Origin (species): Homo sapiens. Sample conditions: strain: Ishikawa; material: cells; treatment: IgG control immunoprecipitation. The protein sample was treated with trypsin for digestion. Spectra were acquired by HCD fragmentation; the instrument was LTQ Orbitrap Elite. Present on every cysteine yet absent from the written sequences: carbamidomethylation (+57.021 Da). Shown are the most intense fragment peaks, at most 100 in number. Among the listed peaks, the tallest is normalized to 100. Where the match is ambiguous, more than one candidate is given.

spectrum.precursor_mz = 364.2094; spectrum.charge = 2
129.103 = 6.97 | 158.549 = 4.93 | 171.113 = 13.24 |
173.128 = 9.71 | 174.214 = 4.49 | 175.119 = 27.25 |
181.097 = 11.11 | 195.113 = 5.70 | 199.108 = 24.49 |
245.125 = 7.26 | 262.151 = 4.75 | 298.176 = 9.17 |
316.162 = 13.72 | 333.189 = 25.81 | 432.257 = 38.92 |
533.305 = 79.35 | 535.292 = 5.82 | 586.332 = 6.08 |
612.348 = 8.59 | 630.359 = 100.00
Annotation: 175.119: y1 +R, 262.151: y2 +S, 333.189: y3 +A, 432.257: y4 +V, 533.305: y5 +T, 630.359: y6 +P, 195.113: b2 +PP, 245.125: y2-NH3, 316.162: y3-NH3, 612.348: y6-H2O, 535.292: b6-H2O, 171.113: int(VA), 181.097: int(PT-H2O), 199.108: int(PT), 298.176: int(PTV)
Top candidate: PPTVASR
Est. probability: 0.99
Modified residues: none
Chemical formula: C31H54N10O10
Share of listed intensity explained: 92%
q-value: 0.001
Protein: Ladinin-1 (LAD1, O00515)
Species: Homo sapiens
Specificity: one end was not made by the enzyme